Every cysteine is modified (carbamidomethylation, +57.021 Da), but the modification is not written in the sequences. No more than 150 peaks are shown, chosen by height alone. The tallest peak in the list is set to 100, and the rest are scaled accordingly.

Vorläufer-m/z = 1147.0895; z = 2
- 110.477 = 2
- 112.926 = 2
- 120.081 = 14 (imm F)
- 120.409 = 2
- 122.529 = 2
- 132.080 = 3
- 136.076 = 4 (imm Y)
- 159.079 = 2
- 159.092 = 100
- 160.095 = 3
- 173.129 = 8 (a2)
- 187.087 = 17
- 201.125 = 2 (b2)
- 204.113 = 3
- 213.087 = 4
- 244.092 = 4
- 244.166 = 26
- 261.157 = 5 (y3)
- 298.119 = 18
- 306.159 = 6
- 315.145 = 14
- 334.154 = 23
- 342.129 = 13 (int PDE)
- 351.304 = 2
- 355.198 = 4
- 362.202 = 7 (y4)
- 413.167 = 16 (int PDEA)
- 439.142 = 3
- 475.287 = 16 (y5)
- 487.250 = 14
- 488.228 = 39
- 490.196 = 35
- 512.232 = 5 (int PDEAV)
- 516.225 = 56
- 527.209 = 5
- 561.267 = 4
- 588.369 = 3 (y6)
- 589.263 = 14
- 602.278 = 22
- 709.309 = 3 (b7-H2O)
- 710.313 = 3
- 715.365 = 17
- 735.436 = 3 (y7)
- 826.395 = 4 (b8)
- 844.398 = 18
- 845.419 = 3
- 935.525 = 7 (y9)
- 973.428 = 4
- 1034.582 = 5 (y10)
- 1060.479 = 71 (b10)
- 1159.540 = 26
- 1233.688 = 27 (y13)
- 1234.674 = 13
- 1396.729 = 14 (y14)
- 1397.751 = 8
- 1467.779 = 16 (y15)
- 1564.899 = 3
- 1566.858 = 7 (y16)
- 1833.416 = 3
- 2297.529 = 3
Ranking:
  SINPDEAVAYGAAVQ[Deamidated]AFILTGGK (confidence 95%)
Formula: C103H161N25O34
Monoisotopic mass: 2292.1638 Da
Share of listed intensity explained: 32%
From protein: Heat shock protein 70 (Tb11.01.3110, Q383E5)
Location: 365-387
Taxon: Trypanosoma brucei
Precursor neutral mass: 2292.164 Da
Residues whose order the peaks leave open: S1-I2, N3-A7, G11-A13, Q15-A16, G21-K23

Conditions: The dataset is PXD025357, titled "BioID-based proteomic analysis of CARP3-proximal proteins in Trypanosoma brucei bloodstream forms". Organism of origin: Trypanosoma brucei. Sample conditions: material: cells; time: bloodstream form. Digestion was done with trypsin. Measurements were performed with Q Exactive as the instrument. The peak lists were processed by MaxQuant, which moves fragments of known charge to their 1+ m/z.